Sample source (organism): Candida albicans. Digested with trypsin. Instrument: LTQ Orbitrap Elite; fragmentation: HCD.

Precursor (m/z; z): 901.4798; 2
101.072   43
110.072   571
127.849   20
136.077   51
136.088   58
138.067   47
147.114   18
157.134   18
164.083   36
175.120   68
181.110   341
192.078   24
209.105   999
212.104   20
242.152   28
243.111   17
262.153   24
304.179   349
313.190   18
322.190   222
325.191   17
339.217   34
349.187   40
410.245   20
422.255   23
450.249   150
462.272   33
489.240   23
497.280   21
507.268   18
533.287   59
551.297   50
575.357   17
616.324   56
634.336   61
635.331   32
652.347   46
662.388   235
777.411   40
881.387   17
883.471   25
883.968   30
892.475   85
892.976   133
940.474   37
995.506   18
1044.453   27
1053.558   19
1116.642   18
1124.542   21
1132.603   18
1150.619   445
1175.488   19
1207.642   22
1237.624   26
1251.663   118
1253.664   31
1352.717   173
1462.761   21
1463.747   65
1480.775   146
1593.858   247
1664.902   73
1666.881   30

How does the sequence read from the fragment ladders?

Precursor m/z = 901.4798, charge = 2+, neutral mass = 1800.945 Da.

y ions in order from the C-terminus, measured from water plus a proton (19.018):
y1 175.120: +156.102 = R
y2 262.153: +87.033 = S
y3 349.187: +87.034 = S
y4 462.272: +113.085 = L/I
y5 575.357: +113.085 = L/I
y6 662.388: +87.031 = S
y7 777.411: +115.023 = D
y8 940.474: +163.063 = Y
y9 1053.558: +113.084 = L/I
y10 1150.619: +97.061 = P
y11 1251.663: +101.044 = T
y12 1352.717: +101.054 = T
y13 1480.775: +128.058 = Q
y14 1593.858: +113.083 = L/I
y15 1664.902: +71.044 = A
From the final y ion to the full peptide (MH+): 137.05 = H

b ladder from the N-terminus, baseline proton = 1.007:
b2 209.105: +208.098 = a gap that fits A + H (order open)
b3 322.190: +113.085 = L/I
b4 450.249: +128.059 = Q
b5 551.297: +101.048 = T
b6 652.347: +101.050 = T

The spectrum matches HALQTTPLYDSLLSSR, whose calculated mass is 1800.937 Da. The masses do not tell L from I, so that choice is not read from the ladders.

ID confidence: 0.99
Peak labels: Imm-Q = 101.07, Imm-H = 110.07, Imm-Y = 136.08, y1 = 175.12, a2 = 181.11, b2 = 209.11, LQ internal = 242.15, y2 = 262.15, b3-H2O = 304.18, ALQ internal = 313.19, b3 = 322.19, y3 = 349.19, a4 = 422.26, b4 = 450.25, y4 = 462.27, PLYD internal = 489.24, b5-H2O = 533.29, b5 = 551.30, y5 = 575.36, b6-H2O = 634.34, b6 = 652.35, y6 = 662.39, y7 = 777.41, precursor-H2O++ = 892.48, precursor-NH3++ = 892.98, y8 = 940.47, y9 = 1053.56, y10-H2O = 1132.60, y10 = 1150.62, y11 = 1251.66, y12 = 1352.72, y13-H2O = 1462.76, y13-NH3 = 1463.75, y13 = 1480.78, y14 = 1593.86, y15 = 1664.90